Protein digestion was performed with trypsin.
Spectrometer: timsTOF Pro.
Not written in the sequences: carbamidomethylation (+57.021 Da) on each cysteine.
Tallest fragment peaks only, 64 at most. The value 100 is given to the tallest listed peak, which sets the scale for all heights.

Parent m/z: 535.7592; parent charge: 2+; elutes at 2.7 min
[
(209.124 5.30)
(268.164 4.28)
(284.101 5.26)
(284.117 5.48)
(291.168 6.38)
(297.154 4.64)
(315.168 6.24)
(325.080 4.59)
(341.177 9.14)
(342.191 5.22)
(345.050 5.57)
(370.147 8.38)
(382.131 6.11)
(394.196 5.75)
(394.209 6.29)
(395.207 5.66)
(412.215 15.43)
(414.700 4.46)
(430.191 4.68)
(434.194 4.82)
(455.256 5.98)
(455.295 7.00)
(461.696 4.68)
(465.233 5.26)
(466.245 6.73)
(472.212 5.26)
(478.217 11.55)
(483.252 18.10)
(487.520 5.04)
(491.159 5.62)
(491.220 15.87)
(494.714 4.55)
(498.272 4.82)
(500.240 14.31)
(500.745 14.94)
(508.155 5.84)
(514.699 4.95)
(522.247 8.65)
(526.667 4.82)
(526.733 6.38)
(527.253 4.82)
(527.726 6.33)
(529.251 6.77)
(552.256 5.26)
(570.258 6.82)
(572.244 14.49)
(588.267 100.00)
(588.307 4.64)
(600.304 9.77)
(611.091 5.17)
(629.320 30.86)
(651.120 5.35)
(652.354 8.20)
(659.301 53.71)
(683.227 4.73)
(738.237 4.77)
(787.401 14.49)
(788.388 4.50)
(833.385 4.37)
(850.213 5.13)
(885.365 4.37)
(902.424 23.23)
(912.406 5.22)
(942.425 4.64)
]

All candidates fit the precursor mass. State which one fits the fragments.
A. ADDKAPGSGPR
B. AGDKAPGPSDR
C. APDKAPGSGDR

APDKAPGSGDR, candidate C. Matching b and y ions: 2 for A, 1 for B and 10 for C.

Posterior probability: 99%
Fragment assignments:
- 284.117: b3
- 341.177: PDK internal
- 394.209: y8²⁺
- 412.215: b4
- 434.194: y4
- 455.256: a5
- 465.233: b5-H2O
- 483.252: b5
- 491.220: y5
- 500.240: y10²⁺
- 500.745: y10²⁺ M+1
- 527.253: prec-NH3²⁺
- 570.258: y6-H2O
- 588.267: y6
- 659.301: y7
- 787.401: y8
- 902.424: y9